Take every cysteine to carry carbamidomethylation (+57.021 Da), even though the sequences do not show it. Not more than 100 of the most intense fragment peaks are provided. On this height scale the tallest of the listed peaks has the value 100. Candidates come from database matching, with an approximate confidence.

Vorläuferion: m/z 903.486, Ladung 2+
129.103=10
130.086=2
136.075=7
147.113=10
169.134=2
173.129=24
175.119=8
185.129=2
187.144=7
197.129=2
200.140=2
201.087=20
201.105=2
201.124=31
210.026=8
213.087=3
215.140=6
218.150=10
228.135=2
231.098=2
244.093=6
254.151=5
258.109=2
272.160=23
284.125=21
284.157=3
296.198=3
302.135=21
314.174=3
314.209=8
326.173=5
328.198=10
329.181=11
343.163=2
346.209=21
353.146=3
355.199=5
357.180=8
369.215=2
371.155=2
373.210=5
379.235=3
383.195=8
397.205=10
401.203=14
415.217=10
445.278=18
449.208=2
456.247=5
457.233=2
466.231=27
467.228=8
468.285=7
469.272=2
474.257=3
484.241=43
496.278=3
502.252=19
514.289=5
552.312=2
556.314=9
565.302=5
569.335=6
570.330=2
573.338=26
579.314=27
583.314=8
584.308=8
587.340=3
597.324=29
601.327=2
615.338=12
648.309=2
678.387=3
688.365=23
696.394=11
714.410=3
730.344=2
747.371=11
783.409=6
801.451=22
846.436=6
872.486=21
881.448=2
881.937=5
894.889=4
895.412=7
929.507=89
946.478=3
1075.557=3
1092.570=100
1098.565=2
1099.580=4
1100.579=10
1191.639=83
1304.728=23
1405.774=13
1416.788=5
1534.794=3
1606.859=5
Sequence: SIAETIVYGALDQVQAK
Conf.: 99%
Modifications: none
Formula: C80H132N20O27
Monoisotopic mass: 1804.9571 Da
Share of listed intensity explained: 78%
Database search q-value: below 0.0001
Matched peaks: [(129.10, "y1-18"), (130.09, "y1-17"), (136.08, "immonium Y"), (147.11, "y1"), (173.13, "a2"), (185.13, "int. IA"), (187.14, "int. TI-28"), (197.13, "int. TI-18"), (200.14, "y2-18"), (201.09, "int. AE"), (201.12, "b2"), (213.09, "int. ET-18"), (215.14, "int. TI"), (218.15, "y2"), (228.14, "int. QV"), (231.10, "int. ET"), (244.09, "int. DQ"), (254.15, "b3-18"), (272.16, "b3"), (284.13, "int. AET-18"), (296.20, "int. TIV-18"), (302.14, "int. AET"), (314.17, "int. IAE"), (314.21, "int. TIV"), (328.20, "y3-18"), (329.18, "y3-17"), (343.16, "int. DQV"), (346.21, "y3"), (357.18, "int. LDQ"), (373.21, "a4"), (383.20, "b4-18"), (401.20, "b4"), (415.22, "int. IAET"), (445.28, "y4"), (456.25, "y9-18^2+"), (474.26, "a5"), (484.24, "b5-18"), (502.25, "b5"), (556.31, "y5-17"), (573.34, "y5"), (587.34, "a6"), (597.32, "b6-18"), (615.34, "b6"), (688.37, "y6"), (696.39, "b7-18"), (714.41, "b7"), (801.45, "y7"), (872.49, "y8"), (929.51, "y9"), (1092.57, "y10"), (1191.64, "y11"), (1304.73, "y12"), (1405.77, "y13")]

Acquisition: The digesting enzyme was trypsin. The spectra were recorded on Q Exactive.